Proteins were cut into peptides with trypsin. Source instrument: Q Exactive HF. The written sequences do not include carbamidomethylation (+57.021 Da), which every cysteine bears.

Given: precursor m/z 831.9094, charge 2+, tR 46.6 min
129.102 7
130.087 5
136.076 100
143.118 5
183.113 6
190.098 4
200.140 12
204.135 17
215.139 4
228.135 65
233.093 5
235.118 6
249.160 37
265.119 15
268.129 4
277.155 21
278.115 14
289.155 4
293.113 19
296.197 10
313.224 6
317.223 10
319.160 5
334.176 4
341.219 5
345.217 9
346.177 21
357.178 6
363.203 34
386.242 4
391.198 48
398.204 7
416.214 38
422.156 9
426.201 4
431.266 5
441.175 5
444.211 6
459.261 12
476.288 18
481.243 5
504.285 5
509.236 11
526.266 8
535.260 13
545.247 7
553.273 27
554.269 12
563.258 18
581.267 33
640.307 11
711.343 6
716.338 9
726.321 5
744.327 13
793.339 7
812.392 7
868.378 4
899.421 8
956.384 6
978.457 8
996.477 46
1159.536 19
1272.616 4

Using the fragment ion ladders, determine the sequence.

From precursor m/z 831.9094 and charge 2+, the neutral mass comes to 1661.804 Da.

y series, C-terminal residue first, counted from water plus a proton (19.018):
y2 204.135: +185.117 = a gap that may be G + K (this step gives no order)
y3 319.160: +115.025 = maybe D
y4 416.214: +97.054 = P
y5 553.273: +137.059 = H
y6 640.307: +87.034 = S
y7 711.343: +71.036 = A
y8 812.392: +101.049 = T
y9 899.421: +87.029 = S
y10 996.477: +97.056 = P
y11 1159.536: +163.059 = Y
y12 1272.616: +113.080 = L/I
Interval from the last y ion to the full peptide (MH+): 390.20 = an unread stretch

Beginning at a proton (1.007), read the b ions from the N-terminus:
b? 228.135: +227.128 = a gap that may be A + R, or L/I + N, or Q + V (this step gives no order)
b? 391.198: +163.063 = Y
b? 504.285: +113.087 = L/I

Result: [227.128]YLYPSTASHP[115.025][185.117], incomplete where a mass is shown. L is written for L/I.

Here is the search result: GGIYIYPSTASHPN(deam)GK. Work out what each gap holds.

227.128 Da is GGI, whose residues add up to 227.127.
115.025 Da is N(deam), whose residues add up to 115.027.
185.117 Da is GK, whose residues add up to 185.116.
Calculated mass 1661.805 Da; observed 1661.804 Da.

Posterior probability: 0.99
What each peak is:
y2 204.135
y3 319.160
y4 416.214
y5 553.273
y6 640.307
y7 711.343
y8 812.392
y9 899.421
y10 996.477
y11 1159.536
y12 1272.616
b3 228.135
b4 391.198
b5 504.285
y1-18 129.102
y1-17 130.087
y4-18 398.204
y10-18 978.457
a3 200.140
a4 363.203
a5 476.288
internal HP 235.118
internal IY-28 249.160
internal IY 277.155
internal GIY 334.176
internal PSTA 357.178
internal PSTAS 444.211
internal PSTASH 581.267
Y immonium 136.076